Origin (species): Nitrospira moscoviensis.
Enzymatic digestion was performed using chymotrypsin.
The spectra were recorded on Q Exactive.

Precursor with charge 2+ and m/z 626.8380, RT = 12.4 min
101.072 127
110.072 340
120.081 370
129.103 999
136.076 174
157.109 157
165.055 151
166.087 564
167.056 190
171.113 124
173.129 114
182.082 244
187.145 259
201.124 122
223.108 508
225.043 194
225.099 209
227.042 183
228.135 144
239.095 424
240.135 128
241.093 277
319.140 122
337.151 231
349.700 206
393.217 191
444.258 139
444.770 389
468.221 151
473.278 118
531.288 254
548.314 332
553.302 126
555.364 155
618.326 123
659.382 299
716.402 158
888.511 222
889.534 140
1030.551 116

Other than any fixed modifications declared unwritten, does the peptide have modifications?
No, there is none to report.

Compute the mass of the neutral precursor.
It is 1251.661 Da, since (m/z − 1.00728) × 2 gives that value.

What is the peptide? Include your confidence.
RISSSKGSLGGGF
Match confidence: 0.99
Also possible: none found

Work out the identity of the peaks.
imm. F 120.081, y1 166.087, y2 223.108, int. LGG 228.135, y4-H2O 319.140, y4 337.151, b7-H2O(2+) 349.700, b8-H2O(2+) 393.217, b4 444.258, b5 531.288, precursor-NH3(2+) 618.326, b6 659.382, b7 716.402, b11 1030.551

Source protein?
Keratin, type I cytoskeletal 10 (KRT10, P13645, Homo sapiens), residues 35 to 47.

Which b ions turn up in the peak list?
b4, b5, b6, b7 and b11.

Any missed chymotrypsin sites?
Yes; the enzyme missed 1, after L9.

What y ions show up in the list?
y1, y2 and y4.